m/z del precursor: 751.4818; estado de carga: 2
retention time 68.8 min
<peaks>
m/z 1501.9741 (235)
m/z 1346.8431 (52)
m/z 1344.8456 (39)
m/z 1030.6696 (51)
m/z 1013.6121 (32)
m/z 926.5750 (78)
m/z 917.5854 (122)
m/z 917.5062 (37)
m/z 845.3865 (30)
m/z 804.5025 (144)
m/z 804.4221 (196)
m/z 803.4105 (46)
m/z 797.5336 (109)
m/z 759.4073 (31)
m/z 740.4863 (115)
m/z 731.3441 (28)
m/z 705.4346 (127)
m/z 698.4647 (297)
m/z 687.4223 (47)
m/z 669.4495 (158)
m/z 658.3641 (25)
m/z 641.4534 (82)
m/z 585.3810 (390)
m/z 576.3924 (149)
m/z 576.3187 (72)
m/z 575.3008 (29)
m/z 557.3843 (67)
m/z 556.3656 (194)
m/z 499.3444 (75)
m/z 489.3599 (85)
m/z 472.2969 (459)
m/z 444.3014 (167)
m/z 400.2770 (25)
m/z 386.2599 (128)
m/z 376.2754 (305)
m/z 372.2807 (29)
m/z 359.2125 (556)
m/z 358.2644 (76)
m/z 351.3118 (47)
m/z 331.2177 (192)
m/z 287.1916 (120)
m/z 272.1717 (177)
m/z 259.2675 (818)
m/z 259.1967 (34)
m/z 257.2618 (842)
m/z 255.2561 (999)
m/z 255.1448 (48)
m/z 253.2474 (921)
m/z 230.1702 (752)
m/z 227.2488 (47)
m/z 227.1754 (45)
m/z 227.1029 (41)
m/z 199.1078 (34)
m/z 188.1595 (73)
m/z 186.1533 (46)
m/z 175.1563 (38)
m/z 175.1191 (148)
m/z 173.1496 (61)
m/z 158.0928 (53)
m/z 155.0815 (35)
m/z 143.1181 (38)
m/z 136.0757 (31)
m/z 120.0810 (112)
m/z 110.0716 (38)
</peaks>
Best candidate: (tmt)-EIILVESLK(tmt) [0.75]
Marked peaks:
230.1702	cleaved tag
331.2177	a1
358.2644	y1-H2O
359.2125	b1
376.2754	y1
444.3014	a2
472.2969	b2
489.3599	y2
557.3843	a3
576.3924	y3
585.3810	b3
687.4223	y4-H2O
698.4647	b4
705.4346	y4
797.5336	b5
804.5025	y5
917.5854	y6
926.5750	b6
1013.6121	b7
1030.6696	y7

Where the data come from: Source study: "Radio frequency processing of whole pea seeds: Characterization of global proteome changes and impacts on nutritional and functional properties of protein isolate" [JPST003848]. Derived from Lathyrus oleraceus subsp. oleraceus. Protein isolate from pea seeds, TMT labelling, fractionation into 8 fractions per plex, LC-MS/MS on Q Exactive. Conditions of this sample: material: seed protein isolate. The enzyme used for digestion was trypsin. The mass spectrometer used for acquisition was Q Exactive.